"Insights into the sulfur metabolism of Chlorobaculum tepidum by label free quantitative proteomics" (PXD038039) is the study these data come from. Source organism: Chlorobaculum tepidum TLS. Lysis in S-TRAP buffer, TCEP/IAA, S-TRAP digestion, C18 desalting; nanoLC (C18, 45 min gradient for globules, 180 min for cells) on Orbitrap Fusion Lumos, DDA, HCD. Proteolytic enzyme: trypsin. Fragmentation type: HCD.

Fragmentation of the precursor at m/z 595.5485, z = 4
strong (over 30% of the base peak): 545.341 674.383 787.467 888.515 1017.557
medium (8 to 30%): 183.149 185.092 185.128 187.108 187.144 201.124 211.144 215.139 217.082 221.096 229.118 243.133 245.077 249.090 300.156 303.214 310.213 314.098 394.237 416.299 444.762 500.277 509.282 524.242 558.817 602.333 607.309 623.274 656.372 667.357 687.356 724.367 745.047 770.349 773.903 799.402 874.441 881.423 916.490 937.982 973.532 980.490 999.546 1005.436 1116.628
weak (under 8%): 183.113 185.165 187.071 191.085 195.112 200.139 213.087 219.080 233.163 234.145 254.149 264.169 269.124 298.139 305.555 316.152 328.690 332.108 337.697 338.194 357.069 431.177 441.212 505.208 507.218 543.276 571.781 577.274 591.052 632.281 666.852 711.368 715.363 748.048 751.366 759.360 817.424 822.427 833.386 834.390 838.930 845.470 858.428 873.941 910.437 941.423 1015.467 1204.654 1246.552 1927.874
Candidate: M[+15.9949]TANAKAEVDESVETIEELKR, probability 0.99
PTMs: oxidation on M1
Monoisotopic mass: 2378.1635 Da
Error: +0.6 ppm
Intensity explained: 68%
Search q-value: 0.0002
Source protein: Helicase HerA central domain-containing protein (CT1094, Q8KDF6)
Position in protein: 751-771
Species: Chlorobaculum tepidum
Precursor neutral mass: 2378.165 Da
Stretches of unproven order: M1-T2, N4-A5, A7-E8, K20-R21
Identified fragments:
mz,ion
185.092,b2-CH4SO
187.108,internal-SV
187.144,internal-TI-CO
200.139,y3-NH3++
201.124,internal-EV-CO
215.139,internal-TI
217.082,internal-ES
221.096,a2
229.118,internal-EV
243.133,internal-IE
245.077,internal-DE
249.090,b2
264.169,y4-H2O++
298.139,internal-ESV-H2O
300.156,internal-AEV
303.214,y2
314.098,internal-DES-H2O
316.152,internal-ESV
328.690,y5-H2O++
332.108,internal-DES
337.697,y5++
394.237,y6++
416.299,y3
431.177,internal-VDES
441.212,b5-CH4SO
444.762,y7++
500.277,y8-H2O++
505.208,b5
509.282,y8++
524.242,b10++
545.341,y4
558.817,y9++
602.333,y10++
623.274,b12-H2O++
632.281,b12++
656.372,y5-H2O
666.852,y11++
667.357,y11++ isotope
674.383,y5
687.356,y18+++
715.363,y12-H2O++
724.367,y12++
773.903,y13++
787.467,y6
833.386,b8
873.941,y15++
888.515,y7
937.982,y16++
999.546,y8-H2O
1017.557,y8
1116.628,y9